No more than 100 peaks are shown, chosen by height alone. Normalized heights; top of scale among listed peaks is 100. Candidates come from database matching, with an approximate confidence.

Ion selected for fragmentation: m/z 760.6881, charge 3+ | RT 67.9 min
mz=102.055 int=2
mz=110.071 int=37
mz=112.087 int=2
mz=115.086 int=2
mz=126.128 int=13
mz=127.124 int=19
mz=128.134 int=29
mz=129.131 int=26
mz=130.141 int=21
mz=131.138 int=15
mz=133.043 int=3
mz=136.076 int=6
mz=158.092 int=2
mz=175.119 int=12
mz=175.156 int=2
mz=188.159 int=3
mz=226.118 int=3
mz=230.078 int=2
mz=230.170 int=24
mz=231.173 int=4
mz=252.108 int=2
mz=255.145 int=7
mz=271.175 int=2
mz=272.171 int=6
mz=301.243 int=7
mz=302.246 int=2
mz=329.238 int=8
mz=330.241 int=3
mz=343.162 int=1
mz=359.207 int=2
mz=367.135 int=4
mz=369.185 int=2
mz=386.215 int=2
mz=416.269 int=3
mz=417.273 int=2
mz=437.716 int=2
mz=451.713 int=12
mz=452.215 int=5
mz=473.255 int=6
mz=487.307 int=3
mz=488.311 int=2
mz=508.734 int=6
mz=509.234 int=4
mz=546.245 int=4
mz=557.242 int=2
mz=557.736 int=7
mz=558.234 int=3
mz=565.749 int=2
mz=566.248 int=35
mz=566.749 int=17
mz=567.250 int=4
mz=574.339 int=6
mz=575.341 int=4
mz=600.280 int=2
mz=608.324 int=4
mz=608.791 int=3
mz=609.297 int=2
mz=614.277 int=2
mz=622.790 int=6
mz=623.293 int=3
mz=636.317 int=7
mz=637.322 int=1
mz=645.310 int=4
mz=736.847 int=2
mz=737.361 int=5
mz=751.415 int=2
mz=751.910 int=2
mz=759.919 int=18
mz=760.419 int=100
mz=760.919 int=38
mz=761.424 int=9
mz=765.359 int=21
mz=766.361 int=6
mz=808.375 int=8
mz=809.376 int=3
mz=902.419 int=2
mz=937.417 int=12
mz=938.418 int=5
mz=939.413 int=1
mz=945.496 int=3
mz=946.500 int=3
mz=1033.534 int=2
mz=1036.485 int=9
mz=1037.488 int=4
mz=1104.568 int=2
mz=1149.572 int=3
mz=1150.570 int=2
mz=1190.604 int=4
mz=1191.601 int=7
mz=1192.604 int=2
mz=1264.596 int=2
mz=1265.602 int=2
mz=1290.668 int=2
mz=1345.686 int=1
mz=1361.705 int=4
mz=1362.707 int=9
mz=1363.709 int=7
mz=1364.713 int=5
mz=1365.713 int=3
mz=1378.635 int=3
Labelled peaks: 102.055 imm. E, 110.071 imm. H, 112.087 imm. R-NH3, 126.128 tag reporter, 127.124 tag reporter, 128.134 tag reporter, 129.131 tag reporter, 130.141 tag reporter, 131.138 tag reporter, 133.043 imm. C(cam), 136.076 imm. Y, 158.092 y1-NH3, 175.119 y1, 230.078 int. ND, 230.170 intact tag, 231.173 intact tag iso1, 252.108 int. HN, 255.145 y2-NH3, 272.171 y2, 343.162 int. NDL, 367.135 int. HND, 369.185 y3-NH3, 386.215 y3, 451.713 b5++, 452.215 b5++ iso1, 473.255 b2, 508.734 b6++, 509.234 b6++ iso1, 546.245 y4, 557.242 b7-H2O++, 557.736 b7-NH3++, 558.234 b7-NH3++ iso1, 566.248 b7++, 566.749 b7++ iso1, 567.250 b7++ iso2, 608.324 a3, 614.277 b8-NH3++, 622.790 b8++, 623.293 b8++ iso1, 636.317 b3, 637.322 b3 iso1, 645.310 y5, 736.847 b10++, 737.361 a4, 765.359 b4, 766.361 b4 iso1, 808.375 y6, 809.376 y6 iso1, 902.419 b5, 937.417 y7, 938.418 y7 iso1, 939.413 y7 iso2, 1036.485 y8, 1037.488 y8 iso1, 1149.572 y9, 1150.570 y9 iso1, 1264.596 y10, 1265.602 y10 iso1, 1378.635 y11
Sequences that fit:
#1 (tmt)-ENYEHNDLVEYVC(cam)NPR (99%)
Chemical formula: C95[13C]4H147N26[15N]O33S | Calculated mass: 2279.0480 Da | Error: -2.4 ppm | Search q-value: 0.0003 | Source protein: Sushi domain-containing protein (CFH, A0ABI7ZF47) | Organism: Felis catus | Observed mass: 2279.042 Da

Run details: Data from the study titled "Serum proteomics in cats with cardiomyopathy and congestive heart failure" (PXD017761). Organism of origin: Felis catus. Recorded for this sample: material: serum. Digestion was done with trypsin. Measured on Q Exactive.